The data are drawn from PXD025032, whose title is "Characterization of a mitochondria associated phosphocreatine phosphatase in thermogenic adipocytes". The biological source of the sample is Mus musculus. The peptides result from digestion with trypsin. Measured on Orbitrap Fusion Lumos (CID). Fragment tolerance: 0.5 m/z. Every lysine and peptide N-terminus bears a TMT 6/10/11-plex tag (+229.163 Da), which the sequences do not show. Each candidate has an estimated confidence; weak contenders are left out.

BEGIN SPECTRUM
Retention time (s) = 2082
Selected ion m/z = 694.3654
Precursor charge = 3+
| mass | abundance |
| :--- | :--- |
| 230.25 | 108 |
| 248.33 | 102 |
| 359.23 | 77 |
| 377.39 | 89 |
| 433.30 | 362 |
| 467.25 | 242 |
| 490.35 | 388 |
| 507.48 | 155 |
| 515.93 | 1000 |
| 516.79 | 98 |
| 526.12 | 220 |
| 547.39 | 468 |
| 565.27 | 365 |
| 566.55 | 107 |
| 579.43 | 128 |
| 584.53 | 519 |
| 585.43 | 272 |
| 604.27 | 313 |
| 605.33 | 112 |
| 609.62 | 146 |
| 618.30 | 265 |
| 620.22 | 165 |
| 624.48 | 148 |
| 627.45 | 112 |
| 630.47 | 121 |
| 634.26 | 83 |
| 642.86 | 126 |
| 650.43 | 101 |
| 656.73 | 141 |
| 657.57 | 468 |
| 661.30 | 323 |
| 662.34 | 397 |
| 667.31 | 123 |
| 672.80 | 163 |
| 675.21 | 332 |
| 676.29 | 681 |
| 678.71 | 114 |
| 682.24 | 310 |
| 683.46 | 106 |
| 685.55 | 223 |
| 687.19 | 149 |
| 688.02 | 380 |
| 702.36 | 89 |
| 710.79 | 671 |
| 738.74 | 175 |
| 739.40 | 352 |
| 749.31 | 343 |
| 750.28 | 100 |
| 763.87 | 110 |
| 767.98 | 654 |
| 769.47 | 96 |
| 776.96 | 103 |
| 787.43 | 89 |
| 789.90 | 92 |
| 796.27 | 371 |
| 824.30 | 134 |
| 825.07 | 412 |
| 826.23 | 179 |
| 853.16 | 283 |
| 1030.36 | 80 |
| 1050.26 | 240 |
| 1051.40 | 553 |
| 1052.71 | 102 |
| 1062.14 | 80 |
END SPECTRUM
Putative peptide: EPQ[+0.9840]PSGPQPSGGAGGGGGK
Posterior probability: 80%
Neutral mass: 2080.074 Da
What each peak is:
433.30: y2
490.35: y3
547.39: y4
604.27: y5
661.30: y6
467.25: y10++
1030.36: y11
515.93: y11++
656.73: y14++
749.31: y16++
682.24: b4
769.47: b5
1051.40: b8
618.30: b10++
675.21: b12++
710.79: b13++
739.40: b14++
767.98: b15++
796.27: b16++
825.07: b17++
787.43: b16-H2O++
605.33: y5 M+1